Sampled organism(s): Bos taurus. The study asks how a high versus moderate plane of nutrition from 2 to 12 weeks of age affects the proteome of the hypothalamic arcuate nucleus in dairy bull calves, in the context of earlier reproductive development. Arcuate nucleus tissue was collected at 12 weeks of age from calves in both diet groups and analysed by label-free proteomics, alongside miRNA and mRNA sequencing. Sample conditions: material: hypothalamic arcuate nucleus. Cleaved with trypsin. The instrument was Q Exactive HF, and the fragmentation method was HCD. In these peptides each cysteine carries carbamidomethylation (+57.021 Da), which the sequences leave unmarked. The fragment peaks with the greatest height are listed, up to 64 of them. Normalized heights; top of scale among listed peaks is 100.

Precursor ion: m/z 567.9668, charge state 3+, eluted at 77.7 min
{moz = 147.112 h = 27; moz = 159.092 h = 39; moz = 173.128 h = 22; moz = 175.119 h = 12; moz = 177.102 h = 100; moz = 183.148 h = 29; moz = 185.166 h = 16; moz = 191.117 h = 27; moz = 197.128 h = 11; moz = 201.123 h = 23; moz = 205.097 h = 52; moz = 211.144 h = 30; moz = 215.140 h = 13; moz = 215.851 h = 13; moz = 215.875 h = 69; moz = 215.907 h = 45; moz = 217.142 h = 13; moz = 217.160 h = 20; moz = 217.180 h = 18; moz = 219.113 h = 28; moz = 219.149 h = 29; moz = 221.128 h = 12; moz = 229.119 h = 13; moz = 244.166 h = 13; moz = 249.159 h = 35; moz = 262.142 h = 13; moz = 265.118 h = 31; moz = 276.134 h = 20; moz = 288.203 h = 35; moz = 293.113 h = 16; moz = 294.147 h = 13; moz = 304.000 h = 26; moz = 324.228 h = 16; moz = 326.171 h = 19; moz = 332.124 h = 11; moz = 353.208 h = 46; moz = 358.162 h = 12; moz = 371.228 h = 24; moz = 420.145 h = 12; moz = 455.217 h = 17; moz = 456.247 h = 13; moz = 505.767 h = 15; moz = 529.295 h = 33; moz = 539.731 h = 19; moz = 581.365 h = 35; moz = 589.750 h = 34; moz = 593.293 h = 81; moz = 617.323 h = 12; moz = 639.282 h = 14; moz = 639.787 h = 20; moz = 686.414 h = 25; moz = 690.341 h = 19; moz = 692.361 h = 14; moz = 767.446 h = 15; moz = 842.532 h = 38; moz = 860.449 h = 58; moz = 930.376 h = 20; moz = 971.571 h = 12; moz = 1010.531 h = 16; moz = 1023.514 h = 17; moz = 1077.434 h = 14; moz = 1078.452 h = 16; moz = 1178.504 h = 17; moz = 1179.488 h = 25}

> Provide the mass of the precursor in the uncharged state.
1700.879 Da, found by subtracting 1.00728 from the m/z and multiplying the difference by 3.

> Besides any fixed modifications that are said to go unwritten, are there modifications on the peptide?
Yes, it bears oxidation on M13.

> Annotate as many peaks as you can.
147.112 (y1) | 294.147 (y2) | 593.293 (y5) | 692.361 (y6) | 371.228 (b3) | 581.365 (b5) | 767.446 (b6) | 1010.531 (b8) | 505.767 (b8++) | 276.134 (y2-H2O) | 529.295 (y5-CH4SO) | 159.092 (Imm-W)

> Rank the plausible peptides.
KLEPIWNEVGLEM[+15.9949]K
Probability: 99%
Likely co-fragmented peptide: IYGISFPDPK [z=2] - 244.166 (y2) | 456.247 (y4) | 690.341 (y6) | 860.449 (y8) | 1023.514 (y9)